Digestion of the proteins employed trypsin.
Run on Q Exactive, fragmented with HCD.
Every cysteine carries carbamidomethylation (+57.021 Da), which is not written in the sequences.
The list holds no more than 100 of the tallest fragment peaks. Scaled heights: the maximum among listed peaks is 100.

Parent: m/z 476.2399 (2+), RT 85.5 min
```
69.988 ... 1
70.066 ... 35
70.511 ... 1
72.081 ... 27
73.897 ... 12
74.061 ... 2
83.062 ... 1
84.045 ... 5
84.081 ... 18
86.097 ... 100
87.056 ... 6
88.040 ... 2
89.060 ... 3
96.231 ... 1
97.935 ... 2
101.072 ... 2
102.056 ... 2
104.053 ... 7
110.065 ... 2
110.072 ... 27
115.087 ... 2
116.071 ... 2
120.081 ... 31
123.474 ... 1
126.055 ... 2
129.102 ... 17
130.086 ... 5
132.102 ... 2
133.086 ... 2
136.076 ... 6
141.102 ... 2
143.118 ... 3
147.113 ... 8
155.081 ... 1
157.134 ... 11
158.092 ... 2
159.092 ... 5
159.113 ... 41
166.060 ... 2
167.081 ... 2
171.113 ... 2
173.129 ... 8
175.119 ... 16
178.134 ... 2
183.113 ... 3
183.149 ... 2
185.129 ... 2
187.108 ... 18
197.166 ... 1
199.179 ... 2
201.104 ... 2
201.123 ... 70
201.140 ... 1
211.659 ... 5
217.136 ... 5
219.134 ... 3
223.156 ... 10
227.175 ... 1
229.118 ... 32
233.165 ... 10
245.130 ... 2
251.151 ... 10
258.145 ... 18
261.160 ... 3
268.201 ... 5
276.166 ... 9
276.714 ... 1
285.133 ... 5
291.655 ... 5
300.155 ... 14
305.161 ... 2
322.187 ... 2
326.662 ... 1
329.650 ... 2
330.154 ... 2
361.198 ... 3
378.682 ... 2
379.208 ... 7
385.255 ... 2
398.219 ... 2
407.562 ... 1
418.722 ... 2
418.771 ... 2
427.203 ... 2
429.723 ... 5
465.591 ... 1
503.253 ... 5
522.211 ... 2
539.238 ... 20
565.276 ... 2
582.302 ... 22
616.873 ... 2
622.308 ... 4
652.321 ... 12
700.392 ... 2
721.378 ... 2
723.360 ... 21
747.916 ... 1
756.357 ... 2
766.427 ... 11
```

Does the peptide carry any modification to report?
No.

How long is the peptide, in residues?
The peptide has 8 residues.

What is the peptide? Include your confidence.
{"DLALCGFR": "very strong"}

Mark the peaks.
y(1): 175.119
y(2): 322.187
y(3): 379.208
y(4): 539.238
y(5): 652.321
y(5) 2+: 326.662
y(6): 723.360
y(7) 2+: 418.722
b(2): 229.118
b(3): 300.155
y(1)-NH3: 158.092
y(2)-NH3: 305.161
y(3)-H2O: 361.198
y(4)-NH3: 522.211
a(1): 88.040
a(2): 201.123
internal LA-CO: 157.134
internal LA: 185.129
immonium L/I: 86.097
immonium F: 120.081

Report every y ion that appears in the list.
y1, y2, y3, y4, y5, y6 and y7.

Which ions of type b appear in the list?
b2 and b3.

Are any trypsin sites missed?
There are none.